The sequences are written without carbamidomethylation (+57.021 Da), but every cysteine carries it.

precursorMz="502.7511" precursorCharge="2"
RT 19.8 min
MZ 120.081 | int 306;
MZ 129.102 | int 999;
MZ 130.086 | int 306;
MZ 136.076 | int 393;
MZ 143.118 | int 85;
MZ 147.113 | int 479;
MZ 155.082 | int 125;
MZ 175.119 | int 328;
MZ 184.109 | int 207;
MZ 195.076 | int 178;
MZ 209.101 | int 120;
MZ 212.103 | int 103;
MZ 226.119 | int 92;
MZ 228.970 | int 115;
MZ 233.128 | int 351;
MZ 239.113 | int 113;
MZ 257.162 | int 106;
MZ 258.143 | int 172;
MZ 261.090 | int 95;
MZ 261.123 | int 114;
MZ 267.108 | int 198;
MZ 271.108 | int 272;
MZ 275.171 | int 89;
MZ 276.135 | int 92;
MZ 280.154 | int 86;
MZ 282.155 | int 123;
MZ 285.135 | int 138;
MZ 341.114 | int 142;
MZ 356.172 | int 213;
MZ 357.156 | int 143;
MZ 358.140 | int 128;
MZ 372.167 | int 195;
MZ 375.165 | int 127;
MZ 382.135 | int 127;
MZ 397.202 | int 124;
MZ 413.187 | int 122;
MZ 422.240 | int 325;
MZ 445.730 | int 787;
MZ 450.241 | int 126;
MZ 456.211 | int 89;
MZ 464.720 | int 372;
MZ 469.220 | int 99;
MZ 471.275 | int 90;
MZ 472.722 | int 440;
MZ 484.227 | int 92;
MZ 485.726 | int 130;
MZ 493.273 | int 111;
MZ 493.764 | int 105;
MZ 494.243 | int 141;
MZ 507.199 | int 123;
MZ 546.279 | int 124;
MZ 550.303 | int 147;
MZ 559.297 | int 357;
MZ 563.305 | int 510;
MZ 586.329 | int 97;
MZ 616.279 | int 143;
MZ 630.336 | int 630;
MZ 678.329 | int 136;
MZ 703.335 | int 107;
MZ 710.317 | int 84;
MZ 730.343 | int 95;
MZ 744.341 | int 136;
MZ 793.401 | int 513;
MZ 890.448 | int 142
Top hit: NPYAHFQK
Confidence: 0.99
Molecular formula: C47H65N13O12
Precursor neutral mass: 1003.488 Da
Residues the ladder does not order: none
Identified fragments: 120.08 = imm F, 129.10 = y1-H2O, 130.09 = y1-NH3, 136.08 = imm Y, 147.11 = y1, 184.11 = a2, 195.08 = b2-NH3, 212.10 = b2, 233.13 = internal PY-CO, 257.16 = y2-H2O, 258.14 = y2-NH3, 261.12 = internal PY, 275.17 = y2, 276.14 = internal FQ, 280.15 = y4^2+, 285.14 = internal HF, 356.17 = internal AHF, 357.16 = b3-H2O, 358.14 = b3-NH3, 372.17 = internal YAH, 375.17 = b3, 397.20 = y6^2+, 422.24 = y3, 445.73 = y7^2+, 469.22 = internal PYAH, 484.23 = internal AHFQ, 494.24 = prec-NH3^2+, 559.30 = y4, 630.34 = y5, 793.40 = y6, 890.45 = y7

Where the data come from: Sample conditions: organism: Metallosphaera javensis; material: whole cells; treatment: none (host monoculture). Proteolysis: trypsin. The peptide ions were fragmented by HCD; the mass spectrometer was Orbitrap Exploris 480.